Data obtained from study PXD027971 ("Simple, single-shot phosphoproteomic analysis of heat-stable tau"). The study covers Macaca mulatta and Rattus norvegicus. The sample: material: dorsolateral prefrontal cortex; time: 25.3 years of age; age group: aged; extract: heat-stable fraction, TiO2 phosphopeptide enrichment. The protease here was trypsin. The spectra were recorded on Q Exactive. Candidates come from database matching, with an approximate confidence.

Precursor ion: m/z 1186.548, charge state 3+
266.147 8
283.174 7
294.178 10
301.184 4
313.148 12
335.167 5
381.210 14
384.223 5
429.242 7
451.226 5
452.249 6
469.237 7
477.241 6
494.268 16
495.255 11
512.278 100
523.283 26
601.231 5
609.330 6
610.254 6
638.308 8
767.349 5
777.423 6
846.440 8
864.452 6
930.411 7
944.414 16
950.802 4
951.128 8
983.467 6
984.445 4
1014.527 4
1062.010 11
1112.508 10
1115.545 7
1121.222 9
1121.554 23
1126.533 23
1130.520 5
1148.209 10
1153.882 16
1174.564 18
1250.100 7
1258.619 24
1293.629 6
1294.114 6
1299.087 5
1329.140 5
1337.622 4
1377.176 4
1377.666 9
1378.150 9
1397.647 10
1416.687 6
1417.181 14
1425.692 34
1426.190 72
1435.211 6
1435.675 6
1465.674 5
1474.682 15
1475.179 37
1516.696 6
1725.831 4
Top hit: AKTQT(ph)PPAS(ph)PAPQPTEERLPSSPVYEDAASFK
Reliability: 99%
Formula: C150H235N39O57P2
Share of listed intensity explained: 68%
Backbone bonds with an ion: 15 of 31
Protein: Src substrate cortactin (CTTN, A0A1D5RDP4)
Annotation: {"294.178": "y2", "381.210": "y3", "452.249": "y4", "523.283": "y5", "638.308": "y6", "767.349": "y7", "930.411": "y8", "1126.533": "y10", "1397.647": "y13", "1062.010": "y19^2", "1174.564": "y21^2", "1258.619": "y23^2", "1474.682": "y27^2", "301.184": "b3", "429.242": "b4", "610.254": "b5", "1250.100": "y23-17^2", "1425.692": "y27-98^2", "1465.674": "y27-18^2", "283.174": "b3-18", "512.278": "b5-98", "609.330": "b6-98", "777.423": "b8-98", "944.414": "b9-98", "1112.508": "b11-98", "1337.622": "b13-98", "1153.882": "prec-98^3", "266.147": "int PPA", "601.231": "int PPAS(ph)PA", "1426.190": "y27-98^2 13C", "1475.179": "y27^2 13C"}